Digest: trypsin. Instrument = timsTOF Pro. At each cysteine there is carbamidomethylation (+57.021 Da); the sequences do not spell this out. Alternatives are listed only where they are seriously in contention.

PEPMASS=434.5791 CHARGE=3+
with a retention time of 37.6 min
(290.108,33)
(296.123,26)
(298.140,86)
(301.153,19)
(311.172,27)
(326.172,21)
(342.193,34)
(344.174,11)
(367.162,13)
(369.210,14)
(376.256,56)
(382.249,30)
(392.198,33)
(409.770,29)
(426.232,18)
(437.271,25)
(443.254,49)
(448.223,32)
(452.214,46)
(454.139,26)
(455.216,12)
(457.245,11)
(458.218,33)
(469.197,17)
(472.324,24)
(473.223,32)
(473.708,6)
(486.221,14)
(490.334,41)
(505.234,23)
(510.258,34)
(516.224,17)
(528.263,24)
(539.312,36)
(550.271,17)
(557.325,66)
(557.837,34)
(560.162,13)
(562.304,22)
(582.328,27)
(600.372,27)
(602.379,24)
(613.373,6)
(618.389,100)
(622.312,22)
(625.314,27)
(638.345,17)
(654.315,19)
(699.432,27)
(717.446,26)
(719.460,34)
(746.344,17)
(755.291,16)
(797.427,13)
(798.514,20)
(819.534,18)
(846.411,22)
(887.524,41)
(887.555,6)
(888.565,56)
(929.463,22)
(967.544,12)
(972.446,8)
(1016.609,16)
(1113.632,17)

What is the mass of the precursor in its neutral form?
1300.715 Da, from (m/z − 1.00728) × 3.

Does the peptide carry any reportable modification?
No, none to report.

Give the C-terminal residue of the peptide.
Residue: lysine (K).

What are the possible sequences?
- TSPEAVVELTKK (fairly confident, 90%)

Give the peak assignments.
* 298.140 = int PEA
* 376.256 = y3
* 486.221 = b5
* 557.325 = y10++
* 600.372 = y5-H2O
* 618.389 = y5
* 699.432 = y6-H2O
* 717.446 = y6
* 798.514 = y7-H2O
* 887.555 = y8
* 1016.609 = y9
* 1113.632 = y10

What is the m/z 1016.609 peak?
m/z: 1016.609 | Ion: y9 | Description: the last 9 residues (EAVVELTKK), charge 1+